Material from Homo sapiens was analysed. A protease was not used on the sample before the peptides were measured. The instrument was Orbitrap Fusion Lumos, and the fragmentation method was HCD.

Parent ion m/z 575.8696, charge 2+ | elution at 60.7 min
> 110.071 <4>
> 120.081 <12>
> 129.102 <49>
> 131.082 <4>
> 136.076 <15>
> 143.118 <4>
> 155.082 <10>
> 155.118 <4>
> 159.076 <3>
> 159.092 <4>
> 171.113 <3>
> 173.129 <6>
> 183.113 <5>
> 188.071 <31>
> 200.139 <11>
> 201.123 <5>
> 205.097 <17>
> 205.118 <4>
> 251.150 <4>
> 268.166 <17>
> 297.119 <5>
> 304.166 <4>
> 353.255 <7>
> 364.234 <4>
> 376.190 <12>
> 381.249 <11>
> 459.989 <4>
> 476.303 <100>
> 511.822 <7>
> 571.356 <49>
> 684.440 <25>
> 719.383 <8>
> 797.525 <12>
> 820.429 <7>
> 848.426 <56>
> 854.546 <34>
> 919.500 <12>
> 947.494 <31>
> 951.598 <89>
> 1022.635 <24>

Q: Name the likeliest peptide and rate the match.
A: KAPGIIPRISV [confident, 99%]

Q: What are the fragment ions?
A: 143.118 [internal GI-CO], 155.082 [internal PG], 171.113 [internal GI], 173.129 [internal IS-CO], 183.113 [b2-NH3], 200.139 [b2], 201.123 [internal IS], 205.118 [y2], 268.166 [internal PGI], 381.249 [internal PGII], 476.303 [y9²⁺], 511.822 [y10²⁺], 571.356 [y5], 684.440 [y6], 797.525 [y7], 854.546 [y8], 951.598 [y9], 1022.635 [y10]

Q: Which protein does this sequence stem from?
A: ATP synthase F(1) complex subunit alpha, mitochondrial (ATP5F1A, P25705), residues 175 to 185.

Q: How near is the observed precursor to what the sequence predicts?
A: That is an error of +1.1 ppm, since the calculated m/z is 575.8690.

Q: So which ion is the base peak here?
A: That peak, m/z 476.303, is y9²⁺: the last 9 residues (PGIIPRISV), charge 2+.

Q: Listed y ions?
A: y2, y5, y6, y7, y8, y9 and y10.